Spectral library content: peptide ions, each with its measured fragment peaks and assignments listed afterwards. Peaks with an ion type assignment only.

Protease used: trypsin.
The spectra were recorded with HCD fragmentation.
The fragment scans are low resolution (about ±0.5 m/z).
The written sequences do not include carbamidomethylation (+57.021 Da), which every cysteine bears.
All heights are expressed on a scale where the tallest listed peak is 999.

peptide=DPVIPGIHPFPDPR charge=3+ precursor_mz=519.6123
175.1 136 [y1]; 185.1 118 [a2]; 213.1 156 [b2]; 254.2 41 [y2-H2O]; 255.2 63 [y2-NH3]
272.2 999 [y2]; 294.1 22 [b3-H2O]; 312.1 205 [b3]
Match confidence: confident

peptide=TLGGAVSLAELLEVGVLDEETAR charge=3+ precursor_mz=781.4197
158.2 75 [y1-NH3]; 175.1 136 [y1]; 215.1 260 [b2]; 246.2 135 [y2]; 347.2 124 [y3]
382.3 106 [b5-H2O]; 481.3 70 [b6-H2O]; 506.9 93 [b11^2]; 605.3 427 [y5]; 606.4 155 [y5 iso1]
720.4 518 [y6]; 721.5 98 [y6 iso1]; 752.6 80 [b9-H2O]; 815.4 69 [y7-H2O]; 833.5 594 [y7]
834.5 291 [y7 iso1]; 899.6 143 [b10]; 932.5 237 [y8]; 971.5 103 [y9-H2O]; 989.6 999 [y9]
990.7 695 [y9 iso1]; 994.7 153 [b11-H2O]; 995.6 74 [b11-H2O iso1]; 1012.6 112 [b11]; 1088.6 430 [y10]
1089.6 114 [y10 iso1]; 1217.8 329 [y11]; 1218.7 220 [y11 iso1]
Match confidence: confident

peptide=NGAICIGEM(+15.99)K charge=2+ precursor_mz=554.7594
129.2 363 [y1-H2O]; 144.1 303 [a2]; 147.1 171 [y1]; 155.1 96 [b2-NH3]; 172.1 817 [b2]
215.1 208 [a3]; 225.1 178 [b3-H2O]; 226.1 411 [b3-NH3]; 243.2 999 [b3]; 294.2 442 [y2]
480.2 569 [y4]; 481.2 170 [y4 iso1]; 593.4 306 [y5]; 594.3 110 [y5 iso1]; 753.4 441 [y6]
754.4 144 [y6 iso1]; 866.4 191 [y7]; 867.5 104 [y7 iso1]
Match confidence: confident